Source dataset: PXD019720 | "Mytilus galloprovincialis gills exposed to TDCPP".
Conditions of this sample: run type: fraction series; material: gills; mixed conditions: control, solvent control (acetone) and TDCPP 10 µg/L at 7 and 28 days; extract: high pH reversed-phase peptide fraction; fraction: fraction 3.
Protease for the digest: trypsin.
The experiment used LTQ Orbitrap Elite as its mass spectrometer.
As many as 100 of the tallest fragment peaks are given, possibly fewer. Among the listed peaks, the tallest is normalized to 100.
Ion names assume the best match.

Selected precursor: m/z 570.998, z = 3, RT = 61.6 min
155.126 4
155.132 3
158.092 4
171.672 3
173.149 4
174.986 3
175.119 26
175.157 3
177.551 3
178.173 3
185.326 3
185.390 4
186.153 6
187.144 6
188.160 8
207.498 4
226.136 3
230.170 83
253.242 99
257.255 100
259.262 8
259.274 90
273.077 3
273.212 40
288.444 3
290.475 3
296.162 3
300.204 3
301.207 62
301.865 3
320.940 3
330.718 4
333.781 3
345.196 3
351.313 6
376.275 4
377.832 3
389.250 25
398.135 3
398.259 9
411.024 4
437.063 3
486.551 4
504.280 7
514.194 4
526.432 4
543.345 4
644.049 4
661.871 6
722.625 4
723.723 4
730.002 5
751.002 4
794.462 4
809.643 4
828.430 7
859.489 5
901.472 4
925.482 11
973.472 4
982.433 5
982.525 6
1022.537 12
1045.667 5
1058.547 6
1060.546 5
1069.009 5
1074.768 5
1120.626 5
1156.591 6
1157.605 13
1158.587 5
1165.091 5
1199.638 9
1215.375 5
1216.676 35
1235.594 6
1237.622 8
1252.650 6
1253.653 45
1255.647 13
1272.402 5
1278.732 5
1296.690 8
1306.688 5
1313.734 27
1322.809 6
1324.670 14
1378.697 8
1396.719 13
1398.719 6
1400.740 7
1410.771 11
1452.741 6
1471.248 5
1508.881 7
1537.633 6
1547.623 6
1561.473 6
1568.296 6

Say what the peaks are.
y_1 at 175.119, y_3 at 389.250, y_4 at 504.280, y_8 at 1216.676, y_9 at 1313.734, y_10 at 1410.771, b_1 at 301.207, b_2 at 398.259, b_8 2+ at 661.871, y_1-NH3 at 158.092, y_8-NH3 at 1199.638, y_9-NH3 at 1296.690, a_1 at 273.212, int PEK[TMT6plex]ED at 828.430, int PPEK[TMT6plex]ED at 925.482, tag ion at 230.170

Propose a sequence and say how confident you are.
[TMT6plex]-APPPEK[TMT6plex]EDTIR, high

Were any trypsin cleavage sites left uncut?
1 altogether: after K6.

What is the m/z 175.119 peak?
The peak at m/z 175.119 is the ion y_1, which here means the last residue (R), charge 1+.

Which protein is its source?
Sulfhydryl light chain (MGAL_10B060942, A0A8B6HJD5), residues 77 to 87 (not unique: other genes encoding it, 1).

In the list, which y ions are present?
y1, y3, y4, y8, y9 and y10.